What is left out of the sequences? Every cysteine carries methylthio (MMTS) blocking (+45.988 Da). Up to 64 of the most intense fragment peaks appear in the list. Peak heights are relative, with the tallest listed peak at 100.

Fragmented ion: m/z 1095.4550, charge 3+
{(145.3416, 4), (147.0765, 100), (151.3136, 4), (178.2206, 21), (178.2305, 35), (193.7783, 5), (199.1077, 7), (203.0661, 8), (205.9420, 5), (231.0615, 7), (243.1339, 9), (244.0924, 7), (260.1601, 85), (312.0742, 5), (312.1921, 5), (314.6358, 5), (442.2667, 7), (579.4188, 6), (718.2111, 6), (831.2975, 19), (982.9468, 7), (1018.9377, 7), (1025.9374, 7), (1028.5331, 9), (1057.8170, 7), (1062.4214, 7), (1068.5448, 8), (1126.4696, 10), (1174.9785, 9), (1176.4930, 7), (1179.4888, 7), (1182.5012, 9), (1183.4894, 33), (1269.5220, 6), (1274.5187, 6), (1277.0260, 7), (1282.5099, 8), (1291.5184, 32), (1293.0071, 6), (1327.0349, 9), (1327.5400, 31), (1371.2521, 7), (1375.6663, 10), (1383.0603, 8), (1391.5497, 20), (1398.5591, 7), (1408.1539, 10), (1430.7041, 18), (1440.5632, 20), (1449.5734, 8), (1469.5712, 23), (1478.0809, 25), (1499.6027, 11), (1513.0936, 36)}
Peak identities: y1 at 147.0765; y2 at 260.1601; b2 at 231.0615; b7 at 718.2111; b8 at 831.2975; b11 at 1182.5012; b12 at 1269.5220; b13 at 1398.5591; b21++ at 1183.4894; b23++ at 1291.5184; b24++ at 1327.0349; b25++ at 1391.5497; b28++ at 1513.0936; y2-NH3 at 243.1339; b21-NH3++ at 1174.9785; b23-H2O++ at 1282.5099; b25-NH3++ at 1383.0603; b26-NH3++ at 1440.5632; a2 at 203.0661; int(QD) at 244.0924
ID: DDGDEEGLLTHSEEELEHSQDTDAEDGALQ
Assignment confidence: 90%
Chemical formula: C131H198N36O63
Monoisotopic mass: 3283.3396 Da
Matched intensity: 56%
Bond coverage: 12 of 29
Protein match: RNA-binding protein Raly (Raly, Q64012)
Neutral mass: 3283.343 Da
Order not shown by the fragments: G3-G7, L9-H11, E14-D21, T22-D23, D26-A28

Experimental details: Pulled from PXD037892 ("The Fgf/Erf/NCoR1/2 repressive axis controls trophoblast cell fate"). The sample derives from Mus musculus. Recorded for this sample: strain: TSGFP trophoblast stem cell line; material: trophoblast stem cells; genotype: Tbl1x-3xFlag overexpression; treatment: PD0325901; dose: 3 µM; extract: anti-FLAG co-immunoprecipitation of nuclear extract, on-bead digest; method: Orbitrap Fusion Lumos. Proteolysis: trypsin. Note that fragmentation was by HCD.